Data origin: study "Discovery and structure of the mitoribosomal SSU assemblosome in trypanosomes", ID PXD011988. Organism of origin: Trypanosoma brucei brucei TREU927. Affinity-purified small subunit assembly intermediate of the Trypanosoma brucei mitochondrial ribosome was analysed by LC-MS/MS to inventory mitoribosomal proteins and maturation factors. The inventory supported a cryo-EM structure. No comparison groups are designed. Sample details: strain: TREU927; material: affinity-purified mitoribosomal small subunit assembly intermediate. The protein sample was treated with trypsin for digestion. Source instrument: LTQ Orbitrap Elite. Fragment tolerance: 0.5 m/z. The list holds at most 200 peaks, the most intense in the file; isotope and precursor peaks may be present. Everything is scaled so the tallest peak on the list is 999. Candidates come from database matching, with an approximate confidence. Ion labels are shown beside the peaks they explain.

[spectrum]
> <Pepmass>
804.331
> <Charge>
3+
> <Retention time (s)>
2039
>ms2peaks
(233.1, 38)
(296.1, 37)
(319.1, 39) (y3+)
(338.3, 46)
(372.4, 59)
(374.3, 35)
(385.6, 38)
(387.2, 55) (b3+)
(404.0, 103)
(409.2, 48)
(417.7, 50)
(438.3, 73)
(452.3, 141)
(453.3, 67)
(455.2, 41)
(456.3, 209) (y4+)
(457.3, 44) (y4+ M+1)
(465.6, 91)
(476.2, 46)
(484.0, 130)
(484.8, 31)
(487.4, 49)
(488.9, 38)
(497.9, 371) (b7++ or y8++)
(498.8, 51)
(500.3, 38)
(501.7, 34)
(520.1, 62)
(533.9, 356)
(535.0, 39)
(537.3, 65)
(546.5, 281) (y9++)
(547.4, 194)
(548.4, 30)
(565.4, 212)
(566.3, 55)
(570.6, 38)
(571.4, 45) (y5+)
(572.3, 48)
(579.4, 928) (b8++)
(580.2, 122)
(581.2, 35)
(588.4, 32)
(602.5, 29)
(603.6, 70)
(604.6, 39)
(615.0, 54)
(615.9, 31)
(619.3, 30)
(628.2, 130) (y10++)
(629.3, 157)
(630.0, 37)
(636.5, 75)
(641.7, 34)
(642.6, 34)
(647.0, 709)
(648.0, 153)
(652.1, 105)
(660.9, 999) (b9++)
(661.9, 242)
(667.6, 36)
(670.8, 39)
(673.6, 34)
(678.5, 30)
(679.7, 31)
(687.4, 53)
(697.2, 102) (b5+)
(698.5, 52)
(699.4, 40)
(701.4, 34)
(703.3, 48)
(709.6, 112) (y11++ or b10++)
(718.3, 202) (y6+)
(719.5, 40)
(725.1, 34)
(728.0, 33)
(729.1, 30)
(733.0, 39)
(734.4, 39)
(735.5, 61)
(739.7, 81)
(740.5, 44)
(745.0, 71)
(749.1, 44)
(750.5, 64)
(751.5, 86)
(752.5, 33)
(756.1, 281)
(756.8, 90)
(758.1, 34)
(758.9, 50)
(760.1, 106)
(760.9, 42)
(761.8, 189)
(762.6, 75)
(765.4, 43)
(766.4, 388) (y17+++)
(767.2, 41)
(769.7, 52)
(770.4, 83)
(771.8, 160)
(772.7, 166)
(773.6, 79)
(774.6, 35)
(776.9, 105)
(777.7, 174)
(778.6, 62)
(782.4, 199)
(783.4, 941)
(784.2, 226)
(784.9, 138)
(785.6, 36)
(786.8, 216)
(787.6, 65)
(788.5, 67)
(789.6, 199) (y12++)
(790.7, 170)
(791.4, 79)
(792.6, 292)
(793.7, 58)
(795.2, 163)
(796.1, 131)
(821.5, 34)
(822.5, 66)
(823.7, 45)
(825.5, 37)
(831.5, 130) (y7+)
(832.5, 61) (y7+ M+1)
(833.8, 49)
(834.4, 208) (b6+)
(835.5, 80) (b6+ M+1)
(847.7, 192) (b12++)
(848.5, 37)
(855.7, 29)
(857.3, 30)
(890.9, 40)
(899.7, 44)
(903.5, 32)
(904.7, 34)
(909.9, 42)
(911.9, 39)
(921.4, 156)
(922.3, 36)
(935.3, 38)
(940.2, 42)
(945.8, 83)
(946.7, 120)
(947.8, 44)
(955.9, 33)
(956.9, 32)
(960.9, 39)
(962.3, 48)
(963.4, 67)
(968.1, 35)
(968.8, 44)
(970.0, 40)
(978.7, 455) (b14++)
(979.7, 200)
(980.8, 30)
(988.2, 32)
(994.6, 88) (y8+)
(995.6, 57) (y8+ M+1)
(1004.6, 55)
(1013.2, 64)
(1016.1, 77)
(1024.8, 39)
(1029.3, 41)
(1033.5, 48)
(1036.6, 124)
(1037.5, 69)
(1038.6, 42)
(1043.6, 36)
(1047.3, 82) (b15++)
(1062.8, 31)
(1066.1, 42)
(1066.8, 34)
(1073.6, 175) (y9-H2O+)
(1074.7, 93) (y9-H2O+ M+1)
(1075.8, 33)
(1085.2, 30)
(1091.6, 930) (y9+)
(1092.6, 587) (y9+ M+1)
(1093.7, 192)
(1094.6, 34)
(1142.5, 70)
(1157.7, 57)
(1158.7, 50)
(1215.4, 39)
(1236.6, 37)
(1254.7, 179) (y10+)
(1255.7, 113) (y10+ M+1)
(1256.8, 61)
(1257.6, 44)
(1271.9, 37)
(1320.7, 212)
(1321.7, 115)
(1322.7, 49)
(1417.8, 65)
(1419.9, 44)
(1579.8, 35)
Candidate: DRDM(ox)YHC(cam)YYPYLFDHGDK
Match probability: 99%
Also possible: -
Modified residues: oxidation on M4 and carbamidomethylation on C7
Matched intensity: 35%
Species: Trypanosoma brucei